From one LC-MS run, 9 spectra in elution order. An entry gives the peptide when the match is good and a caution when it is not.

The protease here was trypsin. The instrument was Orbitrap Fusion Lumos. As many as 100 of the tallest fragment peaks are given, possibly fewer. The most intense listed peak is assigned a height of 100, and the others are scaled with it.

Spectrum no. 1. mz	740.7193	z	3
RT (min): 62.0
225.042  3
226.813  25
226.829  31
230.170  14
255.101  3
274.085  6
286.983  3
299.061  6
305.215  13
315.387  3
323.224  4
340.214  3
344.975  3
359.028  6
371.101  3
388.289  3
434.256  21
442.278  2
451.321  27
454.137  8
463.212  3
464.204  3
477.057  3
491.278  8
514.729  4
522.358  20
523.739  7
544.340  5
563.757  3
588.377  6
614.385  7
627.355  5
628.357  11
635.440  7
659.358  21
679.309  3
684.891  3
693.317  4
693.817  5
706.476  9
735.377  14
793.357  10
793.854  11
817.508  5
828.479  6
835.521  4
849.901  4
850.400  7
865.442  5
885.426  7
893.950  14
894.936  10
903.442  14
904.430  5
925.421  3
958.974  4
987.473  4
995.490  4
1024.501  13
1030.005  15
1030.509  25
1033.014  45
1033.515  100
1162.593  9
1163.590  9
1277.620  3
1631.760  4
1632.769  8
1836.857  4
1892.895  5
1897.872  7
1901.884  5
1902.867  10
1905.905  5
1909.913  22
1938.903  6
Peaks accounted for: y1 = 451.32; b1 = 434.26; y2 = 522.36; y14++ = 893.95; whole tag = 305.22; y4 = 706.48; b2 = 491.28; y3 = 635.44; y5-H2O = 817.51; y13++ = 865.44; y5 = 835.52; b6 = 925.42
ID: (tmtpro)-EGPAEDFANQEAIAK(tmtpro) with a sodium ion in place of a proton (+21.982 Da) (unlocalised)
P(correct): 0.90
Close rivals: none in contention
Precursor neutral mass: 2219.136 Da

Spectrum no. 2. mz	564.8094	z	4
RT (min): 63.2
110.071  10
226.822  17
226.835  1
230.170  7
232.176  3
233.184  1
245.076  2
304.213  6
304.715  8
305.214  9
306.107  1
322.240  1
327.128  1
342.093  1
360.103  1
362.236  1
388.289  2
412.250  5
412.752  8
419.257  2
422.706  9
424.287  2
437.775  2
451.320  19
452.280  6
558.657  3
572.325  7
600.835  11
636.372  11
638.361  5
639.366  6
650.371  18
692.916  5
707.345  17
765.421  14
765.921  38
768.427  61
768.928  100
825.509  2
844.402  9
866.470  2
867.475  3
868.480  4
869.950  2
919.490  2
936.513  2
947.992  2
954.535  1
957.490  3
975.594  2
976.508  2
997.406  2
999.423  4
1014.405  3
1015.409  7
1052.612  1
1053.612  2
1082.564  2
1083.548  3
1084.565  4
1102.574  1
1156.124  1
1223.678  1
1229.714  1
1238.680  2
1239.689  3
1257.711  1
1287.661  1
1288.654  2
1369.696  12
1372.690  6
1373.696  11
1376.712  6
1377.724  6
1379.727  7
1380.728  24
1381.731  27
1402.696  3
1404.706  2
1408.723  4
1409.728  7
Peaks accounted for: b11++ = 650.37; y5 = 707.35; b10++ = 600.84; immonium H = 110.07; y6 = 844.40; whole tag = 305.21; y6++ = 422.71; b9++ = 572.33; y7 = 957.49; b6++ = 437.78; b2 = 419.26; y15++ = 869.95; y17++ = 947.99; y16++ = 919.49; b1 = 362.24
ID: (tmtpro)-GGVSLRPGDGVIHSW(diox)LNR
P(correct): 0.80
Close rivals: none in contention
Precursor neutral mass: 2255.208 Da

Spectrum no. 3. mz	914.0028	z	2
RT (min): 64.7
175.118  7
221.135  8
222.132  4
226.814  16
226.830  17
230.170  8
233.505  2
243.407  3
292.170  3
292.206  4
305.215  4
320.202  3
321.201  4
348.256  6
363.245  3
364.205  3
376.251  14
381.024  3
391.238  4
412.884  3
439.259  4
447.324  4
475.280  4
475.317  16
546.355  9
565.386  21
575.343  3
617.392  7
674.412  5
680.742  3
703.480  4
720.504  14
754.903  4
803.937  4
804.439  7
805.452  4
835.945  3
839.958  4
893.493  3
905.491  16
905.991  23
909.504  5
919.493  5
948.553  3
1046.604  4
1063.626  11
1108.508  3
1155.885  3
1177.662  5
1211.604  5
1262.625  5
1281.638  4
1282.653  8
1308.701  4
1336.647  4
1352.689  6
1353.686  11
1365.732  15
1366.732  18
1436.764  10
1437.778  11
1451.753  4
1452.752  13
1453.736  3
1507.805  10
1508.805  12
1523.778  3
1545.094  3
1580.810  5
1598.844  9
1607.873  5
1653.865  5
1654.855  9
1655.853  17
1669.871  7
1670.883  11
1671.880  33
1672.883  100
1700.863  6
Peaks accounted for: -
ID: no peptide assigned
Precursor neutral mass: 1825.991 Da

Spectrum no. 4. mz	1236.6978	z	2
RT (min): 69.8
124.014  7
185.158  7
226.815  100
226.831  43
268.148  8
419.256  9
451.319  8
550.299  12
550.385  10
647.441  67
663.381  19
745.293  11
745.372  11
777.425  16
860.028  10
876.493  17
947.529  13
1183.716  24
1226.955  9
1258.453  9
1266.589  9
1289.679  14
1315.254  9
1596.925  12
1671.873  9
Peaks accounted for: y3 = 647.44; y8 = 1183.72; b3 = 663.38; b5 = 876.49; b4 = 777.43; b9 = 1289.68; b6 = 947.53; y12 = 1596.93; b2 = 550.30; y2 = 550.39; b13-NH3 = 1671.87; b1 = 419.26; y1 = 451.32
ID: (tmtpro)-NMINVALNN(deam)GTLQHPVK(tmtpro)
P(correct): 0.90
Close rivals: none in contention
Elemental formula: C96[13C]14H184N26[15N]4O31S | Backbone bonds with an ion: 10 of 16 | Precursor neutral mass: 2471.381 Da

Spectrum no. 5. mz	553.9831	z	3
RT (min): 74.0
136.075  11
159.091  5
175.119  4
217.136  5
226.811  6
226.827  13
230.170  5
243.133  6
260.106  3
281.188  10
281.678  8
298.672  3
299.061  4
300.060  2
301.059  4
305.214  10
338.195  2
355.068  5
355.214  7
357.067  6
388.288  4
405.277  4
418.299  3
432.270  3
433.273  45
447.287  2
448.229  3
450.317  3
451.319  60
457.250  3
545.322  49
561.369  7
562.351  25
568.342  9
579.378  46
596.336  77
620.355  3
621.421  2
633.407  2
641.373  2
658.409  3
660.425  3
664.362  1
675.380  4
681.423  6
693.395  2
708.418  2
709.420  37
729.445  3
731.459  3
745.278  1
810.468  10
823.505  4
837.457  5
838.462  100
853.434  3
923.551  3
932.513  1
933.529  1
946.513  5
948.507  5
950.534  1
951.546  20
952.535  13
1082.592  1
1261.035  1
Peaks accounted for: b2 = 596.34; y1 = 451.32; y2 = 579.38; b1 = 433.27; b3 = 709.42; y2-NH3 = 562.35; immonium Y = 136.08; whole tag = 305.21; a2 = 568.34; y2-NH3++ = 281.68; y2-H2O = 561.37; a3 = 681.42; a1 = 405.28
ID: (tmtpro)-QYLPQM(ox)QK(tmtpro)
P(correct): 0.40
Close rivals: (tmtpro)-QMTTAIIARGHR isolated at M+1 0.20
The evidence is split between these peptides.
Precursor neutral mass: 1658.927 Da

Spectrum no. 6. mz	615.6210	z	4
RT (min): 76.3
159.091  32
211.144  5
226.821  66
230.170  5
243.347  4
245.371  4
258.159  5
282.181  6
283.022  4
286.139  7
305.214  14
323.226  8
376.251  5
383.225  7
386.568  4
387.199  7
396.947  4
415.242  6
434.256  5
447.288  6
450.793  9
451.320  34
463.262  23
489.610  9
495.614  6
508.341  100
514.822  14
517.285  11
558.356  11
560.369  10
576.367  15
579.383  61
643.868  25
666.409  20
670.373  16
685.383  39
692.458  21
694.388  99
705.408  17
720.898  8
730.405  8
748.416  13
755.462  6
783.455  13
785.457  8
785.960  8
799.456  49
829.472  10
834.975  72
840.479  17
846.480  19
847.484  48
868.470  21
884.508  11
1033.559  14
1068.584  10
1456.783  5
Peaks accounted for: y2 = 508.34; b6++ = 694.39; b9++ = 834.98; y3 = 579.38; b8++ = 799.46; b6-H2O++ = 685.38; y1 = 451.32; b5++ = 643.87; y4 = 692.46; whole tag = 305.21; b3++ = 514.82; b10++ = 884.51; b2++ = 450.79; internal-PLA = 282.18; internal-PL = 211.14
ID: (tmtpro)-YK(tmtpro)QEQ(deam)TPLAVIAGK(tmtpro)
P(correct): 0.95
Close rivals: none in contention
Elemental formula: C94[13C]21H190N20[15N]6O31 | Backbone bonds with an ion: 10 of 13 | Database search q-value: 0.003 | Precursor neutral mass: 2458.455 Da

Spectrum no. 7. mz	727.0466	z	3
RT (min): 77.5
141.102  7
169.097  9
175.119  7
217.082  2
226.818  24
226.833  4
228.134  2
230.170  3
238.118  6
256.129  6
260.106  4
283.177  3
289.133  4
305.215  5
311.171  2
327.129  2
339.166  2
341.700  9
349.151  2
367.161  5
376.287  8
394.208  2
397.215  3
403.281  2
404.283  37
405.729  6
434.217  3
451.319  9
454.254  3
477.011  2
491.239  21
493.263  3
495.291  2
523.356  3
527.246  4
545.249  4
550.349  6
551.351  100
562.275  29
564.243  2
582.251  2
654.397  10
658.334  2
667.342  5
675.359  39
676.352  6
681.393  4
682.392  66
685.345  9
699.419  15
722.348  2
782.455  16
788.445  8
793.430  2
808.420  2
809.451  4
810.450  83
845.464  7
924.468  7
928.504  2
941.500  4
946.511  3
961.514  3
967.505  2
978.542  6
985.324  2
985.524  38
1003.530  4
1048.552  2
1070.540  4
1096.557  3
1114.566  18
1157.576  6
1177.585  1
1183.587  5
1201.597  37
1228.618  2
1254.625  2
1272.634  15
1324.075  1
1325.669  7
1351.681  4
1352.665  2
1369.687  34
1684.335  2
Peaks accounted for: -
ID: unassigned
Precursor neutral mass: 2178.118 Da

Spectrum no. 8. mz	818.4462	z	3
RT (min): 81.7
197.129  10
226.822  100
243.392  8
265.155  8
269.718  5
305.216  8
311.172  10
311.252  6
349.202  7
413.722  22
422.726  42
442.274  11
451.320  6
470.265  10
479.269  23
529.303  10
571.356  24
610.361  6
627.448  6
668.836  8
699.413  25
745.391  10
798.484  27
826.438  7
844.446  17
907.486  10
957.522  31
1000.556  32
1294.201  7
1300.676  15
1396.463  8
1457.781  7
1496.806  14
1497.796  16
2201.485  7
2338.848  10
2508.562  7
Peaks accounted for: b5++ = 422.73; y8 = 1000.56; b6 = 957.52; y7 = 798.48; y6 = 699.41; y5 = 571.36; b6++ = 479.27; b5-H2O++ = 413.72; b5 = 844.45; y10 = 1300.68; y12 = 1496.81; b1 = 442.27; internal-PVN = 311.17; internal-PV = 197.13; b2 = 529.30; b6-H2O++ = 470.27; whole tag = 305.22; b2++ = 265.16; b5-H2O = 826.44; b4-H2O++ = 349.20; b3-H2O = 610.36
ID: (tmtpro)-HSVSELPVNWW(ox)VQPSVIR
P(correct): 0.75
Close rivals: none in contention
Precursor neutral mass: 2452.317 Da

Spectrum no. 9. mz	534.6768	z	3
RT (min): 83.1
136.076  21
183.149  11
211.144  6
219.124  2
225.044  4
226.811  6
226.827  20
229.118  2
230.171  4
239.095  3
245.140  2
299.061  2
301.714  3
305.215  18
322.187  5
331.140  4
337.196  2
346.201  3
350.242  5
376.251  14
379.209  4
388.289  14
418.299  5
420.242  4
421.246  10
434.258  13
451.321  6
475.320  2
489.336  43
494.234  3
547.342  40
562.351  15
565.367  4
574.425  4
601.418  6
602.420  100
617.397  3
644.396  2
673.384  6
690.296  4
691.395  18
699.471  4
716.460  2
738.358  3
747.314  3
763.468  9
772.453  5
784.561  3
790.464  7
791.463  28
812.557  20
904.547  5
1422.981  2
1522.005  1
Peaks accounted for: b3 = 602.42; b2 = 489.34; b5 = 812.56; y3 = 691.40; whole tag = 305.22; y2 = 562.35; b1 = 376.25; internal-LP-CO = 183.15; y4 = 790.46; y1 = 451.32; y3-H2O = 673.38; internal-LP = 211.14; y4-H2O = 772.45; a3 = 574.43; b4 = 699.47; a5 = 784.56; y3++ = 346.20; internal-VE = 229.12; y3-H2O++ = 337.20
ID: (tmtpro)-ALLPLVEE(-h2o)K(tmtpro)
P(correct): 0.80
Close rivals: (tmtpro)-ALLPLVE(-h2o)EK(tmtpro) 0.05
The doubt is over which residue is modified.
Precursor neutral mass: 1601.009 Da